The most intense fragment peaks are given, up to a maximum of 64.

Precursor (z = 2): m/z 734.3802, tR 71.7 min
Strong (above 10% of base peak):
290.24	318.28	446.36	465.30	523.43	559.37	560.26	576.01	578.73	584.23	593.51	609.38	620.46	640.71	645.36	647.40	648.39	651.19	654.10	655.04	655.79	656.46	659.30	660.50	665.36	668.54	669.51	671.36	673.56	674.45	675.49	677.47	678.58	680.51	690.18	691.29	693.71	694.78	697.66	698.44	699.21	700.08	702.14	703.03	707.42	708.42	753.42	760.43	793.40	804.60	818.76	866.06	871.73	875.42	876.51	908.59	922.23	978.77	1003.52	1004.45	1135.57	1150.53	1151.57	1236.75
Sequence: [Carbamidomethyl]-FLFQDLSNLTGR, leaning, 70%
Observed mass: 1466.746 Da
Annotation: a2 290.24, b2 318.28, y4 446.36, b3 465.30, y10++ 576.01, y6 647.40, y6 13C 648.39, b5-NH3 691.29, b5 708.42, y7 760.43, a6 793.40, y8 875.42, y8 13C 876.51, b7 908.59, y9 1003.52, b9 1135.57, y10 1150.53, y10 13C 1151.57, b10 1236.75

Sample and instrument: In terms of species, the sample is from Pseudomonas putida KT2440. Sample details: strain: KT2440; material: soluble cell lysate, Ni-Sepharose eluate; treatment: His6-PhaF bait pull-down; medium: M63 nitrogen-limited minimal medium with 15 mM sodium octanoate; time: 24 hours; extract: Ni-Sepharose affinity elution. Protease: trypsin. Instrument used: LTQ Orbitrap Velos. Fragmentation used: CID. MS2 resolution: low (0.5 m/z tolerance).